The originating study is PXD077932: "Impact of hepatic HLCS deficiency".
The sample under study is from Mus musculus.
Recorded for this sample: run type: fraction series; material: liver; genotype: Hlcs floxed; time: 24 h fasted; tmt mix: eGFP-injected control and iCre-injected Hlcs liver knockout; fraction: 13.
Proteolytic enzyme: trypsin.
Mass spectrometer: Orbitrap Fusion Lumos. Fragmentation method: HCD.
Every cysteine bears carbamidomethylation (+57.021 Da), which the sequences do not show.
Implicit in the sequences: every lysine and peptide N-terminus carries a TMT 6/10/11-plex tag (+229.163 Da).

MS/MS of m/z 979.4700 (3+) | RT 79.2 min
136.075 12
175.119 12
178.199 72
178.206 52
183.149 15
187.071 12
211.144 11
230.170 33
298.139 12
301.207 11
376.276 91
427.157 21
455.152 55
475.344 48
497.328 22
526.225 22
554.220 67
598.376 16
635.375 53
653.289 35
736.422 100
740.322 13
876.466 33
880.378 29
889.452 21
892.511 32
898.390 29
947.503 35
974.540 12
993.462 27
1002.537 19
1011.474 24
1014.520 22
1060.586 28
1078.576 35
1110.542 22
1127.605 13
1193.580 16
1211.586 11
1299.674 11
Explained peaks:
y1: 175.119
b1: 301.207
b3: 497.328
b4: 598.376
b6: 876.466
b7: 947.503
b8: 1060.586
y9-CH4SO: 1014.520
y10-CH4SO: 1127.605
immonium Y: 136.075
intact tag: 230.170
Candidate: APVTYDALM[Oxidation]DMEYLDM[Oxidation]VVNESLR
Chance of being right: 0.45
Close rivals: APVTYDALMDM[Oxidation]EYLDM[Oxidation]VVNESLR (0.40); something unlisted (0.15)
Observed mass: 2935.388 Da